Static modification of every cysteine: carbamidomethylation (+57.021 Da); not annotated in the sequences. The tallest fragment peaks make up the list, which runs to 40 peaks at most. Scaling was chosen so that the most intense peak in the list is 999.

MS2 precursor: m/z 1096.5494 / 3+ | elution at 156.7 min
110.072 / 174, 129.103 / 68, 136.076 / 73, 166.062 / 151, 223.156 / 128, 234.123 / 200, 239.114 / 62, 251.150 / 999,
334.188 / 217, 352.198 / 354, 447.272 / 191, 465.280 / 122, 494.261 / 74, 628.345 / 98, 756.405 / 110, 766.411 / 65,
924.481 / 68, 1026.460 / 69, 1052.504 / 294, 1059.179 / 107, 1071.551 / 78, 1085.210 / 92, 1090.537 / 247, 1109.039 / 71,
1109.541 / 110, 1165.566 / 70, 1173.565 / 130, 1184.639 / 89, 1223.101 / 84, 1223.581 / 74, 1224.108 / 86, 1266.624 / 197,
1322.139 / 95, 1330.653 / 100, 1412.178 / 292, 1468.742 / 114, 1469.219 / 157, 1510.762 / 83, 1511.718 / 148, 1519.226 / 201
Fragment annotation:
imm H 110.07
y1-H2O 129.10
imm Y 136.08
a2 223.16
internal HT 239.11
b2 251.15
b3-H2O 334.19
b3 352.20
b4-H2O 447.27
b4 465.28
y4 494.26
b5 628.35
b6 756.41
b8-H2O 924.48
y8 1026.46
y17^2+ 1052.50
b9 1071.55
precursor-H2O^3+ 1090.54
y18^2+ 1109.04
y18^2+ isotope 1109.54
y19^2+ 1173.57
b10 1184.64
y20^2+ 1223.10
y21^2+ 1266.62
y22-NH3^2+ 1322.14
y22^2+ 1330.65
y23^2+ 1412.18
y12 1511.72
y25^2+ 1519.23
Peptide: LHTIYQSVELPETHQMLLQTCRDFAEK
Reliability: 0.90
PTMs: only the fixed ones; Chemical formula: C144H227N39O45S2; Calculated monoisotopic mass: 3286.6115 Da; Precursor mass error: +4.5 ppm; Intensity explained: 80%; Backbone bonds with an ion: 12 of 26; From protein: Short-chain specific acyl-CoA dehydrogenase, mitochondrial (ACADS, P16219); Location: 25-51; Protein's organism: Homo sapiens; Neutral mass: 3286.626 Da; Residues whose order the peaks leave open: L1-H2, P11-Q15, M16-Q19, T20-D23, F24-K27

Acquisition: Sample species: Homo sapiens. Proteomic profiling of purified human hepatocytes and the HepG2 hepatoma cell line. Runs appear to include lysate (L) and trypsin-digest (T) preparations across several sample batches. Experimental condition: method: Q Exactive, LC-MS/MS. Which fragmentation method? HCD.